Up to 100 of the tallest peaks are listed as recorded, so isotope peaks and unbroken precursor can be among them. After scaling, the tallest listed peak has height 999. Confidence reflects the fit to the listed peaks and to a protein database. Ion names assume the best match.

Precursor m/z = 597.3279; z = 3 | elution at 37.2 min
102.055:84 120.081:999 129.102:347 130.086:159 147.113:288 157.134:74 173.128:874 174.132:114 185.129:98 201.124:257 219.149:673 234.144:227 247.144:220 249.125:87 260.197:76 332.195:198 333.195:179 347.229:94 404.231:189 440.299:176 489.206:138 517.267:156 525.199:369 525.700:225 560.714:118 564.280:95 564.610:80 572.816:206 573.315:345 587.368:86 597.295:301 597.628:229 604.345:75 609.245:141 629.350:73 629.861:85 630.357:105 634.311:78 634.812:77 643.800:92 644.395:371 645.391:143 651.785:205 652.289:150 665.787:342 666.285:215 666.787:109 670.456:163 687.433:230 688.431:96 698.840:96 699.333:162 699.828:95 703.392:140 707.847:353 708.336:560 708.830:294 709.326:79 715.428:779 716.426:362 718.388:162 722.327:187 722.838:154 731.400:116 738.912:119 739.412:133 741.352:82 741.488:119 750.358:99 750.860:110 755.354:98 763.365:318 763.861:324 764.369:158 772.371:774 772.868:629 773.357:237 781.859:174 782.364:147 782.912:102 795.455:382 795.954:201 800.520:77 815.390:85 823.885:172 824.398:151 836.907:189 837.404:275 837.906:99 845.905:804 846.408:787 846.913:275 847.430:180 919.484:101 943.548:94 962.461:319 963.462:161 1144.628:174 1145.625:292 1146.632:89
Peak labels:
147.113 → y1
404.231 → y3
604.345 → y5
718.388 → y6
847.430 → y7
962.461 → y8
440.299 → b4
587.368 → b5
644.395 → b6
715.428 → b7
943.548 → b9
129.102 → y1-H2O
130.086 → y1-NH3
687.433 → a7
102.055 → imm(E)
120.081 → imm(F)
688.431 → a7 isotope
716.426 → b7 isotope
963.462 → y8 isotope
Peptide: RGIIFGALDENSIAWK
Estimated probability: 0.99
Modifications: none
Theoretical neutral mass: 1788.9523 Da
Explained intensity: 23%
Cleavages seen: 10 of 15
Taxon: Cellulophaga lytica
Stretches of unproven order: R1-I4, S12-I13, A14-W15

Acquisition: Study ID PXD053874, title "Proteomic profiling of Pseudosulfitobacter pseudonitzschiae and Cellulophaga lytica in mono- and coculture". Organisms in this study: Cellulophaga lytica and Pseudosulfitobacter pseudonitzschiae. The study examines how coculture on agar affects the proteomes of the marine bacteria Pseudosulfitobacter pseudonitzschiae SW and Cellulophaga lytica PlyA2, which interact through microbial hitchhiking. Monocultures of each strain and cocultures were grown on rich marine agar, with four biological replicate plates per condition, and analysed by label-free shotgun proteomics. Conditions of this sample: material: cells from agar colonies; medium: RMAR agar (1.2% agar). Protease used: trypsin. Mass spectrometer Orbitrap Exploris 480, fragmentation HCD.